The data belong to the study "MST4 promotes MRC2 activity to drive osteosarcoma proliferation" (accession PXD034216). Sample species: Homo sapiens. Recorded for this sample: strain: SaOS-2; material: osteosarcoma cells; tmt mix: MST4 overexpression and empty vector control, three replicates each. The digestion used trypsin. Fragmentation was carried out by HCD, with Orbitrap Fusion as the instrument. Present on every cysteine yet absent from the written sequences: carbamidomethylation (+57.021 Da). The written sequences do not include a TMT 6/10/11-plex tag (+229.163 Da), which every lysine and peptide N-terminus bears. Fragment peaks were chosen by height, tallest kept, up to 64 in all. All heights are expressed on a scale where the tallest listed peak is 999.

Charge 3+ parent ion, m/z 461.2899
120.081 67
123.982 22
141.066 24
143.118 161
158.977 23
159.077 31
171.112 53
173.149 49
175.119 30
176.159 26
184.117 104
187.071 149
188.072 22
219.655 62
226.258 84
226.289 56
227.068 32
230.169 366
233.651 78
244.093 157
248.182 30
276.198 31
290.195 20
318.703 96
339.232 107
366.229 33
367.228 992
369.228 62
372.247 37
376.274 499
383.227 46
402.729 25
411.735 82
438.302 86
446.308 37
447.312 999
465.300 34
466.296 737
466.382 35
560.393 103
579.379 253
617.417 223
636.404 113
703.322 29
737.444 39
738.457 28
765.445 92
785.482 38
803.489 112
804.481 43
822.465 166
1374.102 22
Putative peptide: HVLGEGLAK (0.99)
Theoretical neutral mass: 1380.8495 Da | Mass error: -1.2 ppm | From protein: Probable helicase with zinc finger domain (HELZ, P42694) | Position in protein: 82-90 | Species: Homo sapiens | Neutral mass: 1380.848 Da | Residues whose order the peaks leave open: none
Peak identities:
int(LG-CO)	143.118
int(GE-CO)	159.077
int(LG)	171.112
b1++	184.117
int(GE)	187.071
tag ion	230.169
b2++	233.651
int(GEG)	244.093
b3++	290.195
b4++	318.703
a1	339.232
b1	367.228
y1	376.274
b5++	383.227
b6-H2O++	402.729
b6++	411.735
a2	438.302
y2	447.312
b2	466.296
y3	560.393
b3	579.379
y4	617.417
b4	636.404
a5	737.444
b5	765.445
y6	803.489
b6	822.465